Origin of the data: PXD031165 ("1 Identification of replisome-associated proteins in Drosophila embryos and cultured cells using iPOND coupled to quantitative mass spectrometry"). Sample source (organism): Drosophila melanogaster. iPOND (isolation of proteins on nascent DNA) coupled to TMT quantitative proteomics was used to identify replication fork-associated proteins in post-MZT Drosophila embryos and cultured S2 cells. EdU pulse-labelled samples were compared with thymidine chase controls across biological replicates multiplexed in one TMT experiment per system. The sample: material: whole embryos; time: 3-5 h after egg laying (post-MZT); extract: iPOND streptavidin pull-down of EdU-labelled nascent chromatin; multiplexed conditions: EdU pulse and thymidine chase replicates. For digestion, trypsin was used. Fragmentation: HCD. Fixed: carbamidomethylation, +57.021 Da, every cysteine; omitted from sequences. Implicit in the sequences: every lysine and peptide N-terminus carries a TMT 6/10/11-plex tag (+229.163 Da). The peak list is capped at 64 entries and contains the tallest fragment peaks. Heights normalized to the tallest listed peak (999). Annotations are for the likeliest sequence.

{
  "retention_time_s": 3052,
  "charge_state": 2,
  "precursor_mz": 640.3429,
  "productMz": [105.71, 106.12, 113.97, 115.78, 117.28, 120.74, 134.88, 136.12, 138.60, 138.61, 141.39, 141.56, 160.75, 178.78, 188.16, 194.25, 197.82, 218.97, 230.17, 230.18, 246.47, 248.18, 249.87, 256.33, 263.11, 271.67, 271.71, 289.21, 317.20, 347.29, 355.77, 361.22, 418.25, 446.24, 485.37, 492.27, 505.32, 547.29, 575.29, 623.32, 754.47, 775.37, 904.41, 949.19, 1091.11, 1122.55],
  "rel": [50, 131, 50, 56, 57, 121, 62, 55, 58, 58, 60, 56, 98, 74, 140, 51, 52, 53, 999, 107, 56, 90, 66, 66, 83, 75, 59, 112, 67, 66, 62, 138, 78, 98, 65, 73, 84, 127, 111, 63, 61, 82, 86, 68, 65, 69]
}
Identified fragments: 230.17 cleaved tag, 289.21 a1, 317.20 b1, 418.25 a2, 446.24 b2, 505.32 y2, 547.29 a3, 575.29 b3, 775.37 b5, 904.41 b6
Interpretation: SEEAEEK (fairly confident)
Modified residues: only the fixed ones
Chemical formula: C48[13C]8H92N10[15N]2O21
Theoretical neutral mass: 1278.6709 Da
Precursor mass error: +0.3 ppm
Matched intensity: 41%
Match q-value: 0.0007
Protein: 17S U2 SnRNP complex component HTATSF1 (barc, Q7K204)
Position in protein: 15-21
Protein's organism: Drosophila melanogaster